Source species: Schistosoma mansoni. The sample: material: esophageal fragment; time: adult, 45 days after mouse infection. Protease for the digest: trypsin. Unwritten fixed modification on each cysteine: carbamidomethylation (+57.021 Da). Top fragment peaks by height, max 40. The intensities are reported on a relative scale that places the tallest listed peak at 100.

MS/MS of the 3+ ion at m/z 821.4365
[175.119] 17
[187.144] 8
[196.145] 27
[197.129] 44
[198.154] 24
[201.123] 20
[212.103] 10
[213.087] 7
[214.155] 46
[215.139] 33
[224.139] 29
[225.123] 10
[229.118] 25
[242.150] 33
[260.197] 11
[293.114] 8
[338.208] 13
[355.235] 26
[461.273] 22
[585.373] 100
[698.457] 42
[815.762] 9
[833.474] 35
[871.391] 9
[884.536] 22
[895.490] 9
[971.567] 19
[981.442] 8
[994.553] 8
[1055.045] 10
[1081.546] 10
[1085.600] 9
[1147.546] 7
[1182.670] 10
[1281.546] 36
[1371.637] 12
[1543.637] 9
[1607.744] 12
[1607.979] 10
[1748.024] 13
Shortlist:
1. QLLYEQDNRLDQLGTTISNLK: strong, 90%
Calculated monoisotopic mass: 2461.2813 Da
Matched intensity: 29%
Bond coverage: 6 of 20
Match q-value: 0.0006
Source protein: Putative syntaxin (G4VJV9)
Location: 179-199
Taxon: Schistosoma mansoni
Residues the ladder does not order: Q1-L2, Y4-L13, G14-T15, T16-I17, S18-N19, L20-K21
Peak assignments: y2 at 260.20 | y4 at 461.27 | y6(2+) at 338.21 | y8 at 833.47 | b2 at 242.15 | b3 at 355.24 | b2-H2O at 224.14 | b2-NH3 at 225.12 | a2 at 214.16 | prec-NH3(3+) at 815.76